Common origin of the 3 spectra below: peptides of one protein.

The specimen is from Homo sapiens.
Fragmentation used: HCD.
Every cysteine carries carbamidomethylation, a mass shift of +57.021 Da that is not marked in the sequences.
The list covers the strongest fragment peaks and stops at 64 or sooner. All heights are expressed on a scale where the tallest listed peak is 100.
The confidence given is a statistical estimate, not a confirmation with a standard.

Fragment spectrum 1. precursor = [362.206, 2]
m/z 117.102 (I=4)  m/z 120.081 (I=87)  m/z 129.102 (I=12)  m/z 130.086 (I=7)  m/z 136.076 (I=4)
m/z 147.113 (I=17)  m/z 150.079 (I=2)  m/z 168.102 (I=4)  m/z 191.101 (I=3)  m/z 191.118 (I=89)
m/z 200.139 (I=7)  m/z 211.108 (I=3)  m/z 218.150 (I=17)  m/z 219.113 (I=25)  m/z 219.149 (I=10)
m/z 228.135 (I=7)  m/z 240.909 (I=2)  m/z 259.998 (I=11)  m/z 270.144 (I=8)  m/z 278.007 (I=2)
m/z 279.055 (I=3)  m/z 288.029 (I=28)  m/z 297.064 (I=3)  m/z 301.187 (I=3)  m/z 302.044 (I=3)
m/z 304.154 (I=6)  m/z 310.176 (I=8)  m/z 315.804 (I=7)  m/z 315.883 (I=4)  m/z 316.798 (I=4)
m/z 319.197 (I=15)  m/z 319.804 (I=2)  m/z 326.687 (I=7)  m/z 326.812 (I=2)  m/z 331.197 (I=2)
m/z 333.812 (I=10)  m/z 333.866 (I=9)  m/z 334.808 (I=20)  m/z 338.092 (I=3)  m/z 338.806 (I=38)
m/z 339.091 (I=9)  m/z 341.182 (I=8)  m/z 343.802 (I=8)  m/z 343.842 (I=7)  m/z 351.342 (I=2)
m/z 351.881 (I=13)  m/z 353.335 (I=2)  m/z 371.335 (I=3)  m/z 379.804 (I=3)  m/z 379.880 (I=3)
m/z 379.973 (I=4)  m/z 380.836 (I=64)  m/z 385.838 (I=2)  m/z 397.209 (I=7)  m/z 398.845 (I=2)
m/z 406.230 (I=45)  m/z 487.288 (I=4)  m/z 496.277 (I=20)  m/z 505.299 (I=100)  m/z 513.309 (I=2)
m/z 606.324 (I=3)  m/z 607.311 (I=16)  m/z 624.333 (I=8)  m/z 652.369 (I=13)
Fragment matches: 120.081 is immonium F; 129.102 is y1-H2O; 130.086 is y1-NH3; 147.113 is y1; 191.118 is a2; 200.139 is y2-H2O; 218.150 is y2; 219.113 is b2; 301.187 is y3-H2O; 319.197 is y3; 326.687 is y6^2; 406.230 is y4; 487.288 is y5-H2O; 505.299 is y5; 652.369 is y6
Top hit: AFVSTAK
Estimated confidence: 0.99

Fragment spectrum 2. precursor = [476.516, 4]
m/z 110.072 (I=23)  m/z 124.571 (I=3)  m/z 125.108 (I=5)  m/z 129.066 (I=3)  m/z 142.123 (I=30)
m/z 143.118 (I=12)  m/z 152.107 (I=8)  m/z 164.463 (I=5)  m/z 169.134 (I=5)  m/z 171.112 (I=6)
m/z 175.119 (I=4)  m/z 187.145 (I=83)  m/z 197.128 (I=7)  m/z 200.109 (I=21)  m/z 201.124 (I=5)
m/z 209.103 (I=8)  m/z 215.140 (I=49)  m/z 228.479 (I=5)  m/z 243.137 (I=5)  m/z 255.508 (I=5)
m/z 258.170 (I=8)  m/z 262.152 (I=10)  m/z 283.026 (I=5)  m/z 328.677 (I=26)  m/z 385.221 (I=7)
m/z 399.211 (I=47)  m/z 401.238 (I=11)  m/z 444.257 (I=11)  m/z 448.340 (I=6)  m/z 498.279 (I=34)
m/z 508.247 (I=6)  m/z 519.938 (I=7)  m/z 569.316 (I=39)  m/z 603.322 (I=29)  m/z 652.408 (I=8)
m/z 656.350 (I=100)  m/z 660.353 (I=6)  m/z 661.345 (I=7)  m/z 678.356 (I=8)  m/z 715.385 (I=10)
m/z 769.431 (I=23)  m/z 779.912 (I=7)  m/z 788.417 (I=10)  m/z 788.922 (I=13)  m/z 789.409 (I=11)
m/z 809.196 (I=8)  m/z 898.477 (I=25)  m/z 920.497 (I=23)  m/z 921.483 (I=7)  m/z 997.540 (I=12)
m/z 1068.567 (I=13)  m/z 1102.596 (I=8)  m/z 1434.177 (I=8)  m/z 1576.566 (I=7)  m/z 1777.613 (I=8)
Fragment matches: 110.072 is immonium H; 143.118 is AV-CO internal; 171.112 is AV internal; 175.119 is y1; 187.145 is a2; 197.128 is b2-H2O; 200.109 is y3^2; 201.124 is IS internal; 209.103 is HA internal; 215.140 is b2; 262.152 is y2; 328.677 is y6^2; 385.221 is y7^2; 399.211 is y3; 498.279 is y4; 569.316 is y5; 603.322 is y11^2; 656.350 is y6; 715.385 is y13-NH3^2; 769.431 is y7; 779.912 is y14-NH3^2; 788.417 is y14^2; 788.922 is y14^2+i; 898.477 is y8; 997.540 is y9; 1068.567 is y10
Top hit: LTLEQLHAVEISAVHSR
Estimated confidence: 0.99

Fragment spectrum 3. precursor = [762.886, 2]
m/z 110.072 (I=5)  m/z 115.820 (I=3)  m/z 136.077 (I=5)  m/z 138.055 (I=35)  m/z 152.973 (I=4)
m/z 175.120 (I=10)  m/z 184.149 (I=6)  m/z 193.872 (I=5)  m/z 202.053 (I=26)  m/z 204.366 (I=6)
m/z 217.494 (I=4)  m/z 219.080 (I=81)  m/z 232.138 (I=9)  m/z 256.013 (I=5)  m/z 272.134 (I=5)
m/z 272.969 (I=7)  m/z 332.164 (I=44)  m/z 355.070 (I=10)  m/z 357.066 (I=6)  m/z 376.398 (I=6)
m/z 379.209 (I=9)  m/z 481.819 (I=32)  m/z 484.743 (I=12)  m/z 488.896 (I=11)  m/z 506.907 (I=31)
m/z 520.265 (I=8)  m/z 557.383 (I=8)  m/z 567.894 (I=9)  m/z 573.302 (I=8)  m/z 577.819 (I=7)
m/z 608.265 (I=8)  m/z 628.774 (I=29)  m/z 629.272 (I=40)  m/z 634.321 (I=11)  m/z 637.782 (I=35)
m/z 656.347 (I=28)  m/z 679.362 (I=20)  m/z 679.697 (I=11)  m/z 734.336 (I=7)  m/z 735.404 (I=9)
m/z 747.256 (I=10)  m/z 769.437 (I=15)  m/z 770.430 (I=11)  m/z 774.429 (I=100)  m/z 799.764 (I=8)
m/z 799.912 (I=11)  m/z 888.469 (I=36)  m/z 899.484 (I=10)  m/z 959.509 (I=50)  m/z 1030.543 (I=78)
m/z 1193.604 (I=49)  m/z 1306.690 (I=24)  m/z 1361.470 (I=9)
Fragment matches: 136.077 is immonium Y; 175.120 is y1; 219.080 is b2; 232.138 is y2; 332.164 is b3; 379.209 is y3; 573.302 is b6-CH4SO; 774.429 is y7; 888.469 is y8; 959.509 is y9; 1030.543 is y10; 1193.604 is y11; 1306.690 is y12
Top hit: AM(ox)LYAANPGQLFGR
Estimated confidence: 0.99

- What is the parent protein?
  Tudor-interacting repair regulator protein (NUDT16L1, Q9BRJ7).

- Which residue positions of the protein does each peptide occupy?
  AMLYAANPGQLFGR (30-43), LTLEQLHAVEISAVHSR (117-133), AFVSTAK (164-170).

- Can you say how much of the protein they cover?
  Coverage: 38 of 211 residues, 18%.